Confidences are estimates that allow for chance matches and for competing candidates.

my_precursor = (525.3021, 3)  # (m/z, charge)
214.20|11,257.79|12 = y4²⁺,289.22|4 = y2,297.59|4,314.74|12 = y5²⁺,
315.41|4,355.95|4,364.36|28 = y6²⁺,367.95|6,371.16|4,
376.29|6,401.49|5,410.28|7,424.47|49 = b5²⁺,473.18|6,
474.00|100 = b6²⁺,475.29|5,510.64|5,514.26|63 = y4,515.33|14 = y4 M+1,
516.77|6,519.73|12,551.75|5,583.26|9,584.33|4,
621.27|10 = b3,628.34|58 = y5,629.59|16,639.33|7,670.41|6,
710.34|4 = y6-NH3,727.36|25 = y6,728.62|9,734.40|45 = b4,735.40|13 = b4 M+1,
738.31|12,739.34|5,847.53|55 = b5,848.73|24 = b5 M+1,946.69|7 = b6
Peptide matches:
1) (+229.16)-YLDLIVNPQNR - secure
PTMs: a TMT 6/10/11-plex tag on the N-terminus
Cleavages seen: 6 of 10
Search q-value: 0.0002
Protein match: Lysine--tRNA ligase (PAPYR_3512, A0ABQ8UMQ7)
Protein's organism: Paratrimastix pyriformis
Observed mass: 1572.884 Da
Stretches of unproven order: Y1-D3, P8-Q9, N10-R11

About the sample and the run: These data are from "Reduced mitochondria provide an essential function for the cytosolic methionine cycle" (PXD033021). The specimen is from Paratrimastix pyriformis. Conditions of this sample: material: cells; tmt channels: differential centrifugation subcellular fractions (LOPIT). Digest: trypsin. Precursors were fragmented using CID; instrument: Orbitrap Fusion. Fragment masses are of low resolution, good to about 0.5 m/z.